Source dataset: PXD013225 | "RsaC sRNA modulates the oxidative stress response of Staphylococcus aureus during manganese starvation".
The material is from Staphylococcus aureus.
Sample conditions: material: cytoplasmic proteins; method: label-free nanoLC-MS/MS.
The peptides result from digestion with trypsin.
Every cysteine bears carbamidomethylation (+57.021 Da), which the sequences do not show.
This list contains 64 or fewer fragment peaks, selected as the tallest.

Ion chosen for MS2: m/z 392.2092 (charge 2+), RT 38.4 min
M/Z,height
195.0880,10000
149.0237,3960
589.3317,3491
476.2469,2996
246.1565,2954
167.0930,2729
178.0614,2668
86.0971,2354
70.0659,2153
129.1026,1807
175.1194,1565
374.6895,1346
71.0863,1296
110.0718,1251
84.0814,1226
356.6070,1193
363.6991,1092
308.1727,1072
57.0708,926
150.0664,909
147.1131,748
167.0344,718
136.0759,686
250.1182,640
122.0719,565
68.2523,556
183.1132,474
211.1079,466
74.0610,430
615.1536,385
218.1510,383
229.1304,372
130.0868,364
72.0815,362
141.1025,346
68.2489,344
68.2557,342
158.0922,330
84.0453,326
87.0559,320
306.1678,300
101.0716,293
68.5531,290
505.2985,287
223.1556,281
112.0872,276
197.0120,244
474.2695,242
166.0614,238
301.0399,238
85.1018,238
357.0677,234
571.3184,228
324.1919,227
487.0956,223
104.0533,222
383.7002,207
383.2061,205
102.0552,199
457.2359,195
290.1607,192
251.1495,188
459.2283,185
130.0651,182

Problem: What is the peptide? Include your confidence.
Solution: GHITEAR
Match confidence: confident

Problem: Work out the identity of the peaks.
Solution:
b2: 195.0880
y5: 589.3317
y4: 476.2469
y2: 246.1565
a2: 167.0930
Imm-L/I: 86.0971
y1: 175.1194
Imm-H: 110.0718
y6^2: 363.6991
b3: 308.1727
Imm-T: 74.0610
y2-NH3: 229.1304
y1-NH3: 158.0922
Imm-E-H2O: 84.0453
int. HI-CO: 223.1556
Imm-R-NH3: 112.0872
y5-H2O: 571.3184
parent-NH3^2: 383.7002
parent-H2O^2: 383.2061
Imm-E: 102.0552
b3-H2O: 290.1607
int. HI: 251.1495

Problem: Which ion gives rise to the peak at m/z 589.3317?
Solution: What appears at m/z 589.3317 is y5, namely the last 5 residues (ITEAR), charge 1+.

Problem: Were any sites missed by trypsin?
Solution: No site was missed.